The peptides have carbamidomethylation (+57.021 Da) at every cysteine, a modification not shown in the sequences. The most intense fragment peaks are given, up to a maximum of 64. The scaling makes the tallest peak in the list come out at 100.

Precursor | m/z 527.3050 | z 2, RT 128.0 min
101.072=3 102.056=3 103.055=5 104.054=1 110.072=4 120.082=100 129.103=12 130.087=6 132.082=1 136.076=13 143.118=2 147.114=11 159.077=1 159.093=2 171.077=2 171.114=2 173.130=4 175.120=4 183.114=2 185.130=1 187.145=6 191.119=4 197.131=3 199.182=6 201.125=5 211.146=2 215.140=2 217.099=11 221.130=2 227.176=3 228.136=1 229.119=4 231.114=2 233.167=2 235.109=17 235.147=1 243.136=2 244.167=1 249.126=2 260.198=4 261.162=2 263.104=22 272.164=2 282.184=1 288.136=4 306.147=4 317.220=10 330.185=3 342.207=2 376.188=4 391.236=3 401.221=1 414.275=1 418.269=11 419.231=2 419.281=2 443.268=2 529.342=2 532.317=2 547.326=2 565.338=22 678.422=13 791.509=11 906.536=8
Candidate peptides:
* FDLIFTGLK	99%
Mods: none
Monoisotopic mass: 1052.5906 Da
Matched intensity: 75%
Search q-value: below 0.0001
Protein match: non-specific serine/threonine protein kinase (RIM15, A0A1D8PQP3)
Position in protein: 1850-1858
Neutral mass: 1052.595 Da
Peak identities:
101.072=3 [?] 102.056=3 [?] 103.055=5 [?] 104.054=1 [?] 110.072=4 [?] 120.082=100 [Imm-F] 129.103=12 [y1-H2O] 130.087=6 [y1-NH3] 132.082=1 [?] 136.076=13 [?] 143.118=2 [internal GL-CO] 147.114=11 [y1] 159.077=1 [internal TG] 159.093=2 [?] 171.077=2 [?] 171.114=2 [internal GL] 173.130=4 [?] 175.120=4 [?] 183.114=2 [?] 185.130=1 [?] 187.145=6 [?] 191.119=4 [?] 197.131=3 [?] 199.182=6 [internal LI-CO] 201.125=5 [y4-NH3 2+] 211.146=2 [?] 215.140=2 [?] 217.099=11 [?] 221.130=2 [internal FT-CO] 227.176=3 [internal LI] 228.136=1 [?] 229.119=4 [internal DL] 231.114=2 [internal FT-H2O] 233.167=2 [internal IF-CO] 235.109=17 [a2] 235.147=1 [?] 243.136=2 [?] 244.167=1 [?] 249.126=2 [internal FT] 260.198=4 [y2] 261.162=2 [internal IF] 263.104=22 [b2] 272.164=2 [internal TGL] 282.184=1 [?] 288.136=4 [internal FTG-H2O] 306.147=4 [internal FTG] 317.220=10 [y3] 330.185=3 [?] 342.207=2 [internal DLI] 376.188=4 [b3] 391.236=3 [?] 401.221=1 [?] 414.275=1 [?] 418.269=11 [y4] 419.231=2 [internal IFTG] 419.281=2 [?] 443.268=2 [?] 529.342=2 [?] 532.317=2 [?] 547.326=2 [y5-H2O] 565.338=22 [y5] 678.422=13 [y6] 791.509=11 [y7] 906.536=8 [y8]

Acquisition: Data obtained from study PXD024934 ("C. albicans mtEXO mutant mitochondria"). Sample origin: Candida albicans. Recorded for this sample: material: isolated mitochondria; extract: FASP trypsin digest. Enzymatic digestion was performed using trypsin. MS/MS on LTQ Orbitrap Elite, fragmentation by HCD.